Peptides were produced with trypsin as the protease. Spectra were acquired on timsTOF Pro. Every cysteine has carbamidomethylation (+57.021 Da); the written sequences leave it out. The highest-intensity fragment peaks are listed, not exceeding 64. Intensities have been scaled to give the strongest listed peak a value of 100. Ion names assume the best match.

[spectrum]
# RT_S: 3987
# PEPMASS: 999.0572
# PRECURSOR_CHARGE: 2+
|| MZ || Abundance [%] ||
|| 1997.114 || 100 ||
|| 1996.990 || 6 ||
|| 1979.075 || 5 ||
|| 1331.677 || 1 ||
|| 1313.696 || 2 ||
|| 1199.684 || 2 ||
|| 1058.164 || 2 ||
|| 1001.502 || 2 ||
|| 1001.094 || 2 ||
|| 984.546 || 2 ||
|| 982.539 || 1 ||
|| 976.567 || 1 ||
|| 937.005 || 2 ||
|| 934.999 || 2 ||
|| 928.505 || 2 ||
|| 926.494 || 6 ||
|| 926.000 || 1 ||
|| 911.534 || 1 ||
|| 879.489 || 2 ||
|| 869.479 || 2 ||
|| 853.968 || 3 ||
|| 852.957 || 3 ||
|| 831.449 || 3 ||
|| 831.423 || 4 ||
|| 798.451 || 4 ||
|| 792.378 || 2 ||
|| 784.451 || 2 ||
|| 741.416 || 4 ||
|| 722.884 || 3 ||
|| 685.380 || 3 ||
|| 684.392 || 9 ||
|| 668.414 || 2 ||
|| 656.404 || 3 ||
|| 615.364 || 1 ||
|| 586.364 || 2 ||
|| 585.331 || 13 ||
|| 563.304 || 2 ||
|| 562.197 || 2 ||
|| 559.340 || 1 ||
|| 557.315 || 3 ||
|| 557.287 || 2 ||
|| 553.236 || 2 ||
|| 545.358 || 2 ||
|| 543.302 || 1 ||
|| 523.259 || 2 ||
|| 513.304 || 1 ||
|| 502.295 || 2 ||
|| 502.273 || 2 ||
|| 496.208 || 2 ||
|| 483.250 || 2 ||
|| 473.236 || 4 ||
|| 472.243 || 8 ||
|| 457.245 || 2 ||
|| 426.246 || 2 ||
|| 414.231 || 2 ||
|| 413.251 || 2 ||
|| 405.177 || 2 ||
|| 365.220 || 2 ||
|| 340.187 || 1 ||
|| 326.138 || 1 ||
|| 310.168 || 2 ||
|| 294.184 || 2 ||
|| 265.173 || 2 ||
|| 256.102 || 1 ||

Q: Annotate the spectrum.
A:
mz,ion
294.184,y2 +FK
365.220,y3 +A
502.273,y4 +H
615.364,y5 +L
831.423,y7 +SE
1199.684,y11
1313.696,y13 +GG
934.999,y18++
472.243,b4
585.331,b5 +L
684.392,b6 +V
741.416,b7 +G
798.451,b8 +G
911.534,b9 +L
982.539,b10 +A
926.000,b18++
926.494,y8-H2O
869.479,y17-H2O++
340.187,b3-NH3
656.404,a6
1997.114,precursor

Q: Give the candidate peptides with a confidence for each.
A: KIDDLVGGLAALSELHAFK (99%)

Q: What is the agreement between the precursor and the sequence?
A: The theoretical value, m/z 999.0569, yields a relative error of +0.3 ppm.

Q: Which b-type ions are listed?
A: b4, b5, b6, b7, b8, b9, b10 and b18.